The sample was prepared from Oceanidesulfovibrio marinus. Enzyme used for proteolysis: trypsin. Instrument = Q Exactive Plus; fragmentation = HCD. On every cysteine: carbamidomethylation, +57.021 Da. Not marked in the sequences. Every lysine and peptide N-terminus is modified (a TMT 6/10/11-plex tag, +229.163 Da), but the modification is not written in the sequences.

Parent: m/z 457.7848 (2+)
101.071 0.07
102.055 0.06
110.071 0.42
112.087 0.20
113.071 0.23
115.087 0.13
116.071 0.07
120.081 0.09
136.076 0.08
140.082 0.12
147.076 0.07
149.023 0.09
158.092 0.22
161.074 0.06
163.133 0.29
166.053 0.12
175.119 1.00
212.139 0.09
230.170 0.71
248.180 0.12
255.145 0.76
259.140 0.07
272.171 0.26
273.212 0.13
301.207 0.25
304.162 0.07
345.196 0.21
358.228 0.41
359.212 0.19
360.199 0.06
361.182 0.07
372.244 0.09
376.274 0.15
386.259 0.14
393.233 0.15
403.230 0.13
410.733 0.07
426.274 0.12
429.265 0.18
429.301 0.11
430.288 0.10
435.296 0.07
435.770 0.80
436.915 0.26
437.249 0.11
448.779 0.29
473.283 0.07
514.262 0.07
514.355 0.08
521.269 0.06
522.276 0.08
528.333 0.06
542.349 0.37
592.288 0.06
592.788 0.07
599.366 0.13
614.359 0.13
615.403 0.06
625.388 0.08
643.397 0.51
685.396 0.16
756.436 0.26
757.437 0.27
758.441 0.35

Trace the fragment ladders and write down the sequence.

The precursor is at m/z 457.7848, its charge is 2+, and its neutral mass is 913.555 Da.

Starting from water plus a proton (19.018), the y series reads from the C-terminus:
y1 175.119: +156.101 = R
y2 272.171: +97.052 = P
y ion 614.359: +342.188 = maybe R + W; order not shown
The gap from the last y ion to the whole peptide (MH+) is 300.20, which corresponds to A with the terminal +229.16

From the N-terminus, the b series, with one proton (1.007) as its origin:
b1 301.207: +300.200 = A with the terminal +229.16
b2 372.244: +71.037 = A
b3 429.265: +57.021 = G
b4 542.349: +113.084 = L/I
b5 643.397: +101.048 = T
Delta (MH+ - H2O - last b): 253.15 = maybe P + R; order not shown

Match: AAGLTPR, calculated mass 913.555 Da. The ladders do not distinguish L from I.

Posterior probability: 0.99
Peak identities:
ion	m/z
y1	175.119
y2	272.171
y6	614.359
b1	301.207
b2	372.244
b3	429.265
b4	542.349
b5	643.397
y1-NH3	158.092
y2-NH3	255.145
b5-H2O	625.388
a1	273.212
a4	514.355
a5	615.403
precursor-H2O^2	448.779
imm R-NH3	112.087
whole tag	230.170